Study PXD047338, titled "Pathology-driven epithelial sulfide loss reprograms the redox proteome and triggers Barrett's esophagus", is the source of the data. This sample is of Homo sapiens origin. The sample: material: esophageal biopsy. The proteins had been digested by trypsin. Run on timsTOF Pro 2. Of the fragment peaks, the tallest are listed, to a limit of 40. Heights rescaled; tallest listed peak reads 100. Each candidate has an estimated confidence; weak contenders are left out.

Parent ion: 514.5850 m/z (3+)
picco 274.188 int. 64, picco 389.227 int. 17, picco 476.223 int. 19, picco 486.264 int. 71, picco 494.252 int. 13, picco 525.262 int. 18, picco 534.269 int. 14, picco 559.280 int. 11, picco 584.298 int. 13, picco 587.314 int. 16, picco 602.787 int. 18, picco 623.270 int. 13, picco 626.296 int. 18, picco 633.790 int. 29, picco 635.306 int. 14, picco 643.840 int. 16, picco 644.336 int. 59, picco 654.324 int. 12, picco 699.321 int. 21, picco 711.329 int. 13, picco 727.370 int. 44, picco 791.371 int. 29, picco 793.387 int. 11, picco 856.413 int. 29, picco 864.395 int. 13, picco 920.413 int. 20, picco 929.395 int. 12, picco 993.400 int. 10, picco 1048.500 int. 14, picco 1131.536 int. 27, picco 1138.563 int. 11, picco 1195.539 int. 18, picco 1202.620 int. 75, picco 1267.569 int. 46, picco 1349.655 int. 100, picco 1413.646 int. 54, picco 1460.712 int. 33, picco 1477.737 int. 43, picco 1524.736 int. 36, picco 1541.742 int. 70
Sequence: KFAM[Oxidation]KEM[Oxidation]GTPDVR - secure
Chemical formula: C65H108N18O21S2
Calculated monoisotopic mass: 1540.7378 Da
Intensity explained: 54%
Protein's organism: Homo sapiens
Neutral mass: 1540.733 Da
Residues whose order the peaks leave open: P10-D11, V12-R13
Identified fragments: 274.188 y2+, 486.264 y4+, 494.252 b4+, 587.314 y5+, 633.790 y11++, 644.336 y6+, 727.370 y7-CH4SO+, 791.371 y7+, 856.413 y8-CH4SO+, 920.413 y8+, 1048.500 y9+, 1195.539 y10+, 1349.655 y12-CH4SO+, 1413.646 y12+, 1541.742 p+